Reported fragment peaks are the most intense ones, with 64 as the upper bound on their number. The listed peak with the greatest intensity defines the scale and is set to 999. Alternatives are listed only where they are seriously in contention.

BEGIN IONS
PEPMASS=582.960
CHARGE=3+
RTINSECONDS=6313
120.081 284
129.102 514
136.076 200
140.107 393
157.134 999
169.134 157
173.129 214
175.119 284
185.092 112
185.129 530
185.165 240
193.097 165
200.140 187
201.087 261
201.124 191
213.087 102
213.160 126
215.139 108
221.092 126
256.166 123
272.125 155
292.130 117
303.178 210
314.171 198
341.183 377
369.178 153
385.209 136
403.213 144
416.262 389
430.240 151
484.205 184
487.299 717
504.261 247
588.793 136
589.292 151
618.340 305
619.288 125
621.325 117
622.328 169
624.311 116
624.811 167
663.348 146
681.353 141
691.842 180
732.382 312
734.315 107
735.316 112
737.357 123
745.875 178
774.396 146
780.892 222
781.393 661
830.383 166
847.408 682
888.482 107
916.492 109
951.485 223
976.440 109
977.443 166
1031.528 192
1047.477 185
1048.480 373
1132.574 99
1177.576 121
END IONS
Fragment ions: [(175.119, "y1"), (303.178, "y2"), (416.262, "y3"), (487.299, "y4"), (618.340, "y5"), (732.382, "y6"), (847.408, "y7"), (1031.528, "y8"), (1132.574, "y9"), (830.383, "y7-NH3"), (213.087, "b2-H2O"), (369.178, "b4-H2O"), (484.205, "b5-H2O"), (272.125, "int GVD"), (385.209, "int GVDL")]
Candidate: ETGVDLTK(+56.03)DNMALQR - 90%
Modifications: propionylation on K8
Elemental formula: C72H123N21O27S
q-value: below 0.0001
Source protein: Stress-70 protein, mitochondrial (HSPA9, P38646)
Species: Homo sapiens
Neutral mass: 1745.858 Da

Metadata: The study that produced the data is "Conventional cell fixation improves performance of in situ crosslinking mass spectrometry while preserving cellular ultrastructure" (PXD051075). The study covers Escherichia coli and Homo sapiens. Sample conditions: strain: A549; material: cells; treatment: no fixation; dose: 1 mM labeling reagent; time: 30 min labeling; medium: Ham's F-12K with 10% FBS. Proteolysis was carried out with trypsin. MS2 spectra: HCD, acquired on Orbitrap Eclipse.